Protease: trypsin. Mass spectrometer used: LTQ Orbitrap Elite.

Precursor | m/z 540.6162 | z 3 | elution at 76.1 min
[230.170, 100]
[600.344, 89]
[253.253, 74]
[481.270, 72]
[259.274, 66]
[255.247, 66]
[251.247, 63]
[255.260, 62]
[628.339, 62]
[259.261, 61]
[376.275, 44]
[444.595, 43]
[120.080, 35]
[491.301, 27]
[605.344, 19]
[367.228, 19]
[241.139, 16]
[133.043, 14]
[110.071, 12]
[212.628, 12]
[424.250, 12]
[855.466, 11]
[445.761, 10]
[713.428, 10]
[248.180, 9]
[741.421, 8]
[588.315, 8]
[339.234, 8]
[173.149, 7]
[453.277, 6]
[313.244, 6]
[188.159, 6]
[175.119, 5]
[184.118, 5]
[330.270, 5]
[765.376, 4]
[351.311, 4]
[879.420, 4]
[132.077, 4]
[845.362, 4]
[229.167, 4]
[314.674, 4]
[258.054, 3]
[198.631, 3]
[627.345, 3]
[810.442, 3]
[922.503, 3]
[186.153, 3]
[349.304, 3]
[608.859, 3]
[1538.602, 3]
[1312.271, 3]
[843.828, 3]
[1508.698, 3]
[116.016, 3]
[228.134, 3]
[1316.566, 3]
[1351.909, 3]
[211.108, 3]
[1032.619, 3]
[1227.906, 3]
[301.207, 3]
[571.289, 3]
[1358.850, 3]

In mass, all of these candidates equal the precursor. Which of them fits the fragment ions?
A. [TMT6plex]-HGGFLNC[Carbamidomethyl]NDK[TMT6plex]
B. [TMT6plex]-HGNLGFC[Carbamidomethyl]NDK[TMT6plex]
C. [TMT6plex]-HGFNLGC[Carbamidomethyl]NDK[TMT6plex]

Answer: A ([TMT6plex]-HGGFLNC[Carbamidomethyl]NDK[TMT6plex]). Count the b and y ions that match: 15 for A, 9 for B and 9 for C.

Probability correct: 99%
Ion assignments:
  110.071 Imm-H
  120.080 Imm-F
  133.043 Imm-C(cam)
  184.118 b1^2
  212.628 b2^2
  230.170 whole tag
  241.139 b3^2
  314.674 b4^2
  339.234 a1
  367.228 b1
  376.275 y1
  424.250 b2
  453.277 a3
  481.270 b3
  491.301 y2
  588.315 y3-NH3
  600.344 a4
  605.344 y3
  628.339 b4
  713.428 a5
  741.421 b5
  765.376 y4
  855.466 b6
  879.420 y5